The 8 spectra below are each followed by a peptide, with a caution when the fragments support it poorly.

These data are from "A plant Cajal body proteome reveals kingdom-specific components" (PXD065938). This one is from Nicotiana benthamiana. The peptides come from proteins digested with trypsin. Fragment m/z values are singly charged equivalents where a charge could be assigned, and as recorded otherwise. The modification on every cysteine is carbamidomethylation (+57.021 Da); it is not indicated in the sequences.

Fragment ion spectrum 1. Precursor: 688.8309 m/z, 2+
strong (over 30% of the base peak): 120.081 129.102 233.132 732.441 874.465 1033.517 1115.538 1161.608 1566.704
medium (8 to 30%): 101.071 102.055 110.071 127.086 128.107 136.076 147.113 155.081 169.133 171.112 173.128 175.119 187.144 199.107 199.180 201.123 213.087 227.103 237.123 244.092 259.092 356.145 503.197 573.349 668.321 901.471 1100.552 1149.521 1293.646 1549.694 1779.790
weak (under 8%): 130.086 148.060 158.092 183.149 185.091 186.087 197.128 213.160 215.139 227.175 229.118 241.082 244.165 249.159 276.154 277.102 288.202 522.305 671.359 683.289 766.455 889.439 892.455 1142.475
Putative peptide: KLDLEFQPEEE
Match confidence: 55%
Competing matches: something else (prob. 45%)
Measured neutral mass: 1375.647 Da
Fragment ions:
- immonium F, 120.081
- b7, 874.465
- immonium Q, 101.071
- y4, 503.197
- y2-H2O, 259.092
- immonium E, 102.055
- b9, 1100.552
- y1, 148.060
- y2, 277.102

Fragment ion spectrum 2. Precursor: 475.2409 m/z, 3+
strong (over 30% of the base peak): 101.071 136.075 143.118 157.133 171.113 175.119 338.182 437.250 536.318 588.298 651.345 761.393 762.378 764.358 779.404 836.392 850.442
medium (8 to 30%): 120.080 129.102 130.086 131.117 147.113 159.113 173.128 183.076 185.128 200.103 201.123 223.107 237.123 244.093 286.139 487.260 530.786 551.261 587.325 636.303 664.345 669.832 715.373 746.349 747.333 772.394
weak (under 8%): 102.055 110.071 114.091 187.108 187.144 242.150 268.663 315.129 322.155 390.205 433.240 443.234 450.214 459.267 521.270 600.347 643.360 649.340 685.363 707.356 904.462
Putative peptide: no reliable match
Measured neutral mass: 1422.701 Da

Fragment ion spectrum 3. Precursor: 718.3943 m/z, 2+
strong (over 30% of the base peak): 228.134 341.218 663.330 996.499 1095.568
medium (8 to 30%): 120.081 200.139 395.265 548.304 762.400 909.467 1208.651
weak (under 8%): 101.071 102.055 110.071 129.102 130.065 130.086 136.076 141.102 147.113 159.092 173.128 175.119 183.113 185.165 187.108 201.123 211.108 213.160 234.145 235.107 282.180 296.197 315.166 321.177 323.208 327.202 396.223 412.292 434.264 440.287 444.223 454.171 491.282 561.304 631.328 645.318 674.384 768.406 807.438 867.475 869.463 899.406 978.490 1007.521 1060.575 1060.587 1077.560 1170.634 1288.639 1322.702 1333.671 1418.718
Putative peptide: LNLVSGPALHMQR
Match confidence: 90%
Competing matches: -
Elemental formula: C62H106N20O17S
Calculated mass: 1434.7766 Da
Matched intensity: 63%
Measured neutral mass: 1434.774 Da
Order not fixed by the main ion series: G6-Q12
Fragment ions:
- y9, 996.499
- b2, 228.134
- b3, 341.218
- y10, 1095.568
- y8, 909.467
- y11, 1208.651
- a2, 200.139
- b2-NH3, 211.108
- internal LV-CO, 185.165
- y9-H2O, 978.490
- internal NLV, 327.202
- internal LV, 213.160
- b4, 440.287
- y12, 1322.702
- y1, 175.119
- a4, 412.292
- y10-H2O, 1077.560
- internal PAL, 282.180
- immonium H, 110.071
- immonium Q, 101.071
- b12²⁺, 631.328
- internal VS, 187.108
- b3-H2O, 323.208

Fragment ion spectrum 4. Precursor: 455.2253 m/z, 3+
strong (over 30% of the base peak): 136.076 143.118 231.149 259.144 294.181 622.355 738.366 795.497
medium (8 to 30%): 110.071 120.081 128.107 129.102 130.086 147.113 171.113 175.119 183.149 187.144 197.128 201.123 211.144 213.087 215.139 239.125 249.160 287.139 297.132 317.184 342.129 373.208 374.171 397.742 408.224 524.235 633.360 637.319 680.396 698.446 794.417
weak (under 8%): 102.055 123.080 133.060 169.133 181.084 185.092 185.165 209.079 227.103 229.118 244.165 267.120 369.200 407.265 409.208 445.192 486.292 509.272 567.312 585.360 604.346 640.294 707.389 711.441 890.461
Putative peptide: not identified
Measured neutral mass: 1362.654 Da

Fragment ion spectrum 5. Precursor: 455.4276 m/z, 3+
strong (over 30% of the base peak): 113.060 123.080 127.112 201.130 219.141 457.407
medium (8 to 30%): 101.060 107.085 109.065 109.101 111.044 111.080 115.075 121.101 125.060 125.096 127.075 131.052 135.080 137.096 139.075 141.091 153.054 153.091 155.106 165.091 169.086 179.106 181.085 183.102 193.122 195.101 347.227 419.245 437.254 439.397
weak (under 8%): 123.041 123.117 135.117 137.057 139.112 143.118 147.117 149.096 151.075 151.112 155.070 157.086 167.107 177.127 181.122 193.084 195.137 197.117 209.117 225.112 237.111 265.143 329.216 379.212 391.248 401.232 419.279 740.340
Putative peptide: no confident match
Measured neutral mass: 1363.261 Da

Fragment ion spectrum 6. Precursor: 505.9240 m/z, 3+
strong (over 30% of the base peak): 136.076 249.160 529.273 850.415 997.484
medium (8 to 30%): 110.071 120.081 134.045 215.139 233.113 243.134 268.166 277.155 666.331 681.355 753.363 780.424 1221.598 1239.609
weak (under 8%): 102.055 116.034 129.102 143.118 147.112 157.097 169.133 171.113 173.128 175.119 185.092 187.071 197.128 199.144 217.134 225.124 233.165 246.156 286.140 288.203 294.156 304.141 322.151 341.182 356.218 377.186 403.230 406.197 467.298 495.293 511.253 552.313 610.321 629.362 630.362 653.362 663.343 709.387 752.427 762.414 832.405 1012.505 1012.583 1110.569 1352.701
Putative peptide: unknown
Measured neutral mass: 1514.750 Da

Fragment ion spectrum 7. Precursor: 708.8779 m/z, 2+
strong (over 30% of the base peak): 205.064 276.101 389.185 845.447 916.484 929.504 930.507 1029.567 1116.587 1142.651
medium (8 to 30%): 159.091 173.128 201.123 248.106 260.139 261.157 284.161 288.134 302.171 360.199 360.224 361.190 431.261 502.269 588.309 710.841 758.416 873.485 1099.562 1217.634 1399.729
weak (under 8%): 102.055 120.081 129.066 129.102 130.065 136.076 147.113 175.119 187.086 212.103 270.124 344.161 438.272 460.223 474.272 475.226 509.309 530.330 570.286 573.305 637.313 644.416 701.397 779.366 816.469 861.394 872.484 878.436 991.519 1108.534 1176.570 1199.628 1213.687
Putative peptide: no peptide assigned
Measured neutral mass: 1415.741 Da

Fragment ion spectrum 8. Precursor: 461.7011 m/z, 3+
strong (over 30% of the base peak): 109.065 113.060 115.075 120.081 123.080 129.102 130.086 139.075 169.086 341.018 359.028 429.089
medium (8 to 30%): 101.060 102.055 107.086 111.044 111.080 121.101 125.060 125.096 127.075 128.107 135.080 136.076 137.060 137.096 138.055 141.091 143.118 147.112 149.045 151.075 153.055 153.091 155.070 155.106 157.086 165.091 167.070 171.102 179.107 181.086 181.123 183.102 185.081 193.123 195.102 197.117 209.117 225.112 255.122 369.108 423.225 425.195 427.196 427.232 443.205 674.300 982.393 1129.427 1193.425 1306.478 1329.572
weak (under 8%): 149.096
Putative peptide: no reliable match
Measured neutral mass: 1382.081 Da